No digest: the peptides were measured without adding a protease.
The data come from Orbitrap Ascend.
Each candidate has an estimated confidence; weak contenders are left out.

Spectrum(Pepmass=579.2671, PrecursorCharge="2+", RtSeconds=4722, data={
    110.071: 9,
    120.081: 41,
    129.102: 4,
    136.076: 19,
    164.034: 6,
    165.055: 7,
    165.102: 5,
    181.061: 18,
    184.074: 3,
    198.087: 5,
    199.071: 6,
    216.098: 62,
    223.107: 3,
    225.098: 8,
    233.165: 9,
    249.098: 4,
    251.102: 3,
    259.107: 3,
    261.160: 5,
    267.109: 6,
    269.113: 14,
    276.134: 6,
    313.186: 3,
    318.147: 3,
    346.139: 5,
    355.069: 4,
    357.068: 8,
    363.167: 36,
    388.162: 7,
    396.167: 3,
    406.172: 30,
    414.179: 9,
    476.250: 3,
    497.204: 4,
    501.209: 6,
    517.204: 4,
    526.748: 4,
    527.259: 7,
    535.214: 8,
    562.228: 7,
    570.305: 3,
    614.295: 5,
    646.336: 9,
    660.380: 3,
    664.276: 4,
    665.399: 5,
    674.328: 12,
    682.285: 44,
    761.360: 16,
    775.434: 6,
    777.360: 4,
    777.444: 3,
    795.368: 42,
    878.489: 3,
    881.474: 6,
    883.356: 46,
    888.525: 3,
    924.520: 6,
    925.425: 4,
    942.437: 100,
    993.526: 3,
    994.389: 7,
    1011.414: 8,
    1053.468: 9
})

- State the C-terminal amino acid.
  Tyrosine, written Y.

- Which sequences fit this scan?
  SQFIFEHSY
Est. probability: 99%

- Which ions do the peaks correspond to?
  942.437 y7
216.098 b2
682.285 y5
795.368 y6
120.081 imm. F
363.167 b3
406.172 y3
136.076 imm. Y
269.113 y2
233.165 internal FI-CO
414.179 internal FEH
1053.468 y8-NH3
110.071 imm. H
225.098 internal HS
535.214 y4
388.162 y3-H2O
527.259 internal IFEH
267.109 internal EH
276.134 internal QF
199.071 b2-NH3
501.209 internal FEHS
346.139 b3-NH3
261.160 internal FI
198.087 b2-H2O
517.204 y4-H2O
777.360 y6-H2O
664.276 y5-H2O
249.098 internal EH-H2O
526.748 y8-H2O^2+
476.250 b4
396.167 internal FEH-H2O
251.102 y2-H2O
259.107 y4-H2O^2+

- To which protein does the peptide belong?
  THAP domain-containing protein 6 (THAP6, Q8TBB0), residues 134 to 142.

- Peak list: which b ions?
  b2, b3 and b4.

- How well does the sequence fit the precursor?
  Calc. m/z 579.2667, error +0.6 ppm.

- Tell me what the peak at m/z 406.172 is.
  The ion y3 gives the peak at m/z 406.172; it corresponds to the last 3 residues (HSY), charge 1+.